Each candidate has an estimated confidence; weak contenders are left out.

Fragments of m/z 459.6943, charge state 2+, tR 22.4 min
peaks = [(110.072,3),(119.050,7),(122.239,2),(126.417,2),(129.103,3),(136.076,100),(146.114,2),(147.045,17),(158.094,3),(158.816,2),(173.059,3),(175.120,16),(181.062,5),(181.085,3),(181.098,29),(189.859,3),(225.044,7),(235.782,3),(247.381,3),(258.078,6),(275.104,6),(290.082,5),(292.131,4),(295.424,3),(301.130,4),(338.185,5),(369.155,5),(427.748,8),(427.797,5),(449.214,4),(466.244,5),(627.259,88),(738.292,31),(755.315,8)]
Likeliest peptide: YQC(+57.02)Q(+0.98)YR (prob. 0.95)
Modifications: carbamidomethylation on C3 and deamidation on Q4
Chemical formula: C39H55N11O13S
Monoisotopic mass: 917.3702 Da
Error: +4.2 ppm
Bonds covered: 4 of 5
Protein: Immunoglobulin alpha Fc receptor (FCAR, P24071)
Location: 98-103
Precursor neutral mass: 917.374 Da
Peaks accounted for: 136.076 is Imm-Y | 158.094 is y1-NH3 | 175.120 is y1 | 275.104 is b2-NH3 | 290.082 is C(+57.02)Q(+0.98) internal | 292.131 is b2 | 338.185 is y2 | 449.214 is y3-H2O | 627.259 is y4 | 738.292 is y5-NH3 | 755.315 is y5

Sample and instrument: The sample is from Homo sapiens. Digest: trypsin. Tandem mass spectra were obtained by HCD.